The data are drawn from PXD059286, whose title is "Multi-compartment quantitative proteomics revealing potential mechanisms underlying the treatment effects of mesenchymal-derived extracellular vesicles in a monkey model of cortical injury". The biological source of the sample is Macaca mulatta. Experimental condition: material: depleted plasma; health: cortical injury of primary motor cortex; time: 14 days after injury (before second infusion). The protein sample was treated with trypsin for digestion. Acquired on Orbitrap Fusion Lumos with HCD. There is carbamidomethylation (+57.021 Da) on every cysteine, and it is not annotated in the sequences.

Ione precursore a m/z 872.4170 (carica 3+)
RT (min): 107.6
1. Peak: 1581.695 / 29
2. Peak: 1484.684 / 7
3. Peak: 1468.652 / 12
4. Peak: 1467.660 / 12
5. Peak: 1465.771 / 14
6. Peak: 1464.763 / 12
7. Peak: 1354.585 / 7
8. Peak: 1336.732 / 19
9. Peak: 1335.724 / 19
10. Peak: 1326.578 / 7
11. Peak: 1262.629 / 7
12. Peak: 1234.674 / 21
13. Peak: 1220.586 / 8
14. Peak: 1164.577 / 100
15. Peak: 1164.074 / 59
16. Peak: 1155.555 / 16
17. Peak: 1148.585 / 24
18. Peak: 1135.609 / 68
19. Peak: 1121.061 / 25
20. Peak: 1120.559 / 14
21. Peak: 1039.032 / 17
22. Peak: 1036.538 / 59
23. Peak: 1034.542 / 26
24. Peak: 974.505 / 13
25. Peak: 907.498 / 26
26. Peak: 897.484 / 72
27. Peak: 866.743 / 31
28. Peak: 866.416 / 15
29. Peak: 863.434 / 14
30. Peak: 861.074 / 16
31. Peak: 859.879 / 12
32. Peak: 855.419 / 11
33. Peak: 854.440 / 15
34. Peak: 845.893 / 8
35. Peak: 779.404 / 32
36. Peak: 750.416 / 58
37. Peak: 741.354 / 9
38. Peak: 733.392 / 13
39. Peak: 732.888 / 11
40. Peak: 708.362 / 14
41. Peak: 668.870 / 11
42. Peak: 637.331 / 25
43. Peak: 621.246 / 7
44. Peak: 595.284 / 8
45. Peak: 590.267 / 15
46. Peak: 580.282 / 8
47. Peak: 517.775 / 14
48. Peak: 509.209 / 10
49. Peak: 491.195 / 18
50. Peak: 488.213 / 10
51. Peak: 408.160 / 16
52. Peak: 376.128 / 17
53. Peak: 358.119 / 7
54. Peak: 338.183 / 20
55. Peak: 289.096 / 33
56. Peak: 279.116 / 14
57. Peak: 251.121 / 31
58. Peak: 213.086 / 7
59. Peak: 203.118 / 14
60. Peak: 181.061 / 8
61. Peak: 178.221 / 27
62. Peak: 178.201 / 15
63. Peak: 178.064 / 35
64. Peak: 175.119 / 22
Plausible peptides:
  CQSYESNRESLLNHFLYEVAR, probability 0.99
Precursor mass error: +2.2 ppm
Matched intensity: 50%
Measured neutral mass: 2614.229 Da
Residues whose order the peaks leave open: C1-Q2, S6-S10, Y17-A20
Annotation:
1. Peak: 1581.695 / 29 [b13]
2. Peak: 1484.684 / 7 [unassigned]
3. Peak: 1468.652 / 12 [b12 isotope]
4. Peak: 1467.660 / 12 [b12]
5. Peak: 1465.771 / 14 [unassigned]
6. Peak: 1464.763 / 12 [unassigned]
7. Peak: 1354.585 / 7 [unassigned]
8. Peak: 1336.732 / 19 [unassigned]
9. Peak: 1335.724 / 19 [unassigned]
10. Peak: 1326.578 / 7 [unassigned]
11. Peak: 1262.629 / 7 [unassigned]
12. Peak: 1234.674 / 21 [unassigned]
13. Peak: 1220.586 / 8 [unassigned]
14. Peak: 1164.577 / 100 [y19++ isotope]
15. Peak: 1164.074 / 59 [y19++]
16. Peak: 1155.555 / 16 [y19-NH3++]
17. Peak: 1148.585 / 24 [y9]
18. Peak: 1135.609 / 68 [unassigned]
19. Peak: 1121.061 / 25 [y18++ isotope]
20. Peak: 1120.559 / 14 [y18++]
21. Peak: 1039.032 / 17 [y17++]
22. Peak: 1036.538 / 59 [unassigned]
23. Peak: 1034.542 / 26 [y8]
24. Peak: 974.505 / 13 [y16++]
25. Peak: 907.498 / 26 [unassigned]
26. Peak: 897.484 / 72 [y7]
27. Peak: 866.743 / 31 [precursor-NH3+++]
28. Peak: 866.416 / 15 [precursor-H2O+++]
29. Peak: 863.434 / 14 [unassigned]
30. Peak: 861.074 / 16 [unassigned]
31. Peak: 859.879 / 12 [b14++]
32. Peak: 855.419 / 11 [unassigned]
33. Peak: 854.440 / 15 [unassigned]
34. Peak: 845.893 / 8 [unassigned]
35. Peak: 779.404 / 32 [unassigned]
36. Peak: 750.416 / 58 [y6]
37. Peak: 741.354 / 9 [unassigned]
38. Peak: 733.392 / 13 [y6-NH3]
39. Peak: 732.888 / 11 [unassigned]
40. Peak: 708.362 / 14 [unassigned]
41. Peak: 668.870 / 11 [unassigned]
42. Peak: 637.331 / 25 [y5]
43. Peak: 621.246 / 7 [b10++]
44. Peak: 595.284 / 8 [unassigned]
45. Peak: 590.267 / 15 [unassigned]
46. Peak: 580.282 / 8 [unassigned]
47. Peak: 517.775 / 14 [y8++]
48. Peak: 509.209 / 10 [unassigned]
49. Peak: 491.195 / 18 [unassigned]
50. Peak: 488.213 / 10 [unassigned]
51. Peak: 408.160 / 16 [unassigned]
52. Peak: 376.128 / 17 [b3]
53. Peak: 358.119 / 7 [b3-H2O]
54. Peak: 338.183 / 20 [unassigned]
55. Peak: 289.096 / 33 [b2]
56. Peak: 279.116 / 14 [unassigned]
57. Peak: 251.121 / 31 [unassigned]
58. Peak: 213.086 / 7 [unassigned]
59. Peak: 203.118 / 14 [unassigned]
60. Peak: 181.061 / 8 [unassigned]
61. Peak: 178.221 / 27 [unassigned]
62. Peak: 178.201 / 15 [unassigned]
63. Peak: 178.064 / 35 [unassigned]
64. Peak: 175.119 / 22 [y1]
Probably co-isolated: FMETVVEKALQEYR [z=2] - b2 279.116, y2 338.183, b3 408.160, b4 509.209, y4 595.284, y6 779.404, y7 907.498, y8 1036.538, y9 1135.609, y10 1234.674, y11 1335.724, y12 1464.763